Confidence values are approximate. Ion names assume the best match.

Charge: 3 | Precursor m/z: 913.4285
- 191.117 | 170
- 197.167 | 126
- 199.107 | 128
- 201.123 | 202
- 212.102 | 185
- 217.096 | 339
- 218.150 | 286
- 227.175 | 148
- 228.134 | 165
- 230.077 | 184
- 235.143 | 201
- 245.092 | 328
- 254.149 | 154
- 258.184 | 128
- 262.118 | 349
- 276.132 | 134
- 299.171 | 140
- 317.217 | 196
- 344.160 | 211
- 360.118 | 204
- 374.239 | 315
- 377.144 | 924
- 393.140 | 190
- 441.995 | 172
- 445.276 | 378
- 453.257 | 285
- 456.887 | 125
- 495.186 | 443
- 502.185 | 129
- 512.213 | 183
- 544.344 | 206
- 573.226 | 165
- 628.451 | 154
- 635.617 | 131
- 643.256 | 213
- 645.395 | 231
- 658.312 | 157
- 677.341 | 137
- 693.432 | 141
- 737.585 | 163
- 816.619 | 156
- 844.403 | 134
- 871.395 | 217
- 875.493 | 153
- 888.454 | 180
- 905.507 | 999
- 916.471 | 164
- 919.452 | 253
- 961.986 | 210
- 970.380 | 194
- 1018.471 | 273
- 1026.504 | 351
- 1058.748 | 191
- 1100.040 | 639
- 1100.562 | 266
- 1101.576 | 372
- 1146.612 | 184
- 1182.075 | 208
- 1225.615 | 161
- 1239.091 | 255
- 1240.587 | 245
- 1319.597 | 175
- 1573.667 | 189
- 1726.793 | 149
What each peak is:
  218.15 y2 +AK
  317.22 y3 +V
  374.24 y4 +G
  445.28 y5 +A
  544.34 y6 +V
  645.40 y7 +T
  905.51 y9 +PY
  453.26 y9(2+)
  888.45 y16(2+)
  961.99 y17(2+) +F
  1026.50 y18(2+) +E
  1100.04 y19(2+) +F
  1239.09 y21(2+) +DY
  262.12 b2 +FN
  377.14 b3 +D
  201.12 y2-NH3
  245.09 b2-NH3
  360.12 b3-NH3
  228.13 int(VAG)
  230.08 int(ND)
  299.17 int(AGVA)
  393.14 int(NDY)
Candidate: FNDYFEFPRELDMEPYTVAGVAK
Match confidence: high, 99%
Calculated monoisotopic mass: 2737.2734 Da
Precursor mass error: -3.6 ppm
Bonds covered: 13 of 22
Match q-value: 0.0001
Protein's organism: Sparus aurata
Neutral mass: 2737.264 Da

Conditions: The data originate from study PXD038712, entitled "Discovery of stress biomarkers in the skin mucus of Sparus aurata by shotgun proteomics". The biological source of the sample is Sparus aurata. Conditions of this sample: material: skin mucus; treatment: hypoxia. The proteins were cleaved with trypsin. Measured on Q Exactive.